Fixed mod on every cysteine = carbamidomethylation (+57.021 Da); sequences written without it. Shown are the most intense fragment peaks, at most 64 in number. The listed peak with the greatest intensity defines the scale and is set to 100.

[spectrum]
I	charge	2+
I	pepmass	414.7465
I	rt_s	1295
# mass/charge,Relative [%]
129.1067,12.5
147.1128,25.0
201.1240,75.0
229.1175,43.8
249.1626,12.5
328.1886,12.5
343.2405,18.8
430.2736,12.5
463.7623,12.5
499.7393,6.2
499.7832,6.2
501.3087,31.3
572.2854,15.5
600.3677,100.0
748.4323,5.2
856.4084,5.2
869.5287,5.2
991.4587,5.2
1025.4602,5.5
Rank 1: DLVASPVK
Estimated confidence: high
Close rivals: none close
Calculated monoisotopic mass: 827.4753 Da | Error: +3.8 ppm | Explained intensity: 78% | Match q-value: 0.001 | Protein: Probable amidase At4g34880 isoform X1 (LOC101501513, A0A1S2YGB3) | Protein's organism: Cicer arietinum | Residues the ladder does not order: D1-L2, P6-V7
Peaks accounted for: 600.3677: y6 | 201.1240: a2 | 229.1175: b2 | 501.3087: y5 | 147.1128: y1 | 343.2405: y3 | 328.1886: b3 | 430.2736: y4

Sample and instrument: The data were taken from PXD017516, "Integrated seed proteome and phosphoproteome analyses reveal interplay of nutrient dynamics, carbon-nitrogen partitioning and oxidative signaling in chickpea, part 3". The sample originates from Cicer arietinum. Sample details: material: seed; extract: TiO2 phosphopeptide enrichment. Protease used: trypsin. Acquisition instrument: TripleTOF 6600.